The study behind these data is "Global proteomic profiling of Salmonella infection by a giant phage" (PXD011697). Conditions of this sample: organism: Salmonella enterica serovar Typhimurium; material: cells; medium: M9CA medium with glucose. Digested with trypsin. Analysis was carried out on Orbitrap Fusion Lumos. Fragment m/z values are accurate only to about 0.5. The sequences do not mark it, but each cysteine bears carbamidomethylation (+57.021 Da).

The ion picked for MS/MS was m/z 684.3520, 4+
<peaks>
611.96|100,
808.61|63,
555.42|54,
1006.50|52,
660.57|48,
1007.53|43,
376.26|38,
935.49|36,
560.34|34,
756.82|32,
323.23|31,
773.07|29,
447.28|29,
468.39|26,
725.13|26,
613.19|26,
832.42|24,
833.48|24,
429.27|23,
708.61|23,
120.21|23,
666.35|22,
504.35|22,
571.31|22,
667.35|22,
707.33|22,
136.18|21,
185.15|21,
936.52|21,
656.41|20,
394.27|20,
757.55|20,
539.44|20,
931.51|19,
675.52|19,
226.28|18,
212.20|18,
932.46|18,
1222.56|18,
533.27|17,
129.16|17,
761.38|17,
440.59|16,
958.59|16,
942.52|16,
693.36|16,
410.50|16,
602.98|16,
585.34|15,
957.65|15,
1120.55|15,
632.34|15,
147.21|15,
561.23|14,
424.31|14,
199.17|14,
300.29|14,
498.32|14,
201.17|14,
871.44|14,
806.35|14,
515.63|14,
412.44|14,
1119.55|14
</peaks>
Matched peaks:
m/z 147.21: y1 +K
m/z 376.26: y3 +TQ
m/z 447.28: y4 +A
m/z 560.34: y5 +L
m/z 707.33: y6 +M[+15.9949]
m/z 935.49: y8 +DL
m/z 468.39: y8++
m/z 1006.50: y9 +A
m/z 1119.55: y10 +L
m/z 708.61: y13++ +PQA
m/z 756.82: y14++ +P
m/z 871.44: y16++ +DL
m/z 429.27: b3 +KHY
m/z 424.31: b7++
m/z 555.42: b9++ +FD
m/z 1222.56: b10 +L
m/z 611.96: b10++
m/z 660.57: b11++ +P
m/z 773.07: b13++ +PQ
m/z 808.61: b14++ +A
m/z 129.16: y1-H2O
m/z 585.34: a5
m/z 120.21: F immonium
m/z 136.18: Y immonium
m/z 561.23: y5 13C
m/z 936.52: y8 13C
Suggested sequence: KHYPSYAFDLPPQALADLM[+15.9949]LATQK
Confidence: 0.99
Close rivals: none found
PTMs: oxidation on M19 | Molecular formula: C126H192N30O36S | Theoretical neutral mass: 2733.3836 Da | Precursor mass error: -1.7 ppm | Share of listed intensity explained: 52% | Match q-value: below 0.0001 | Order not shown by the fragments: K1-Y3, P4-A7, P12-Q13, D17-L18, T22-Q23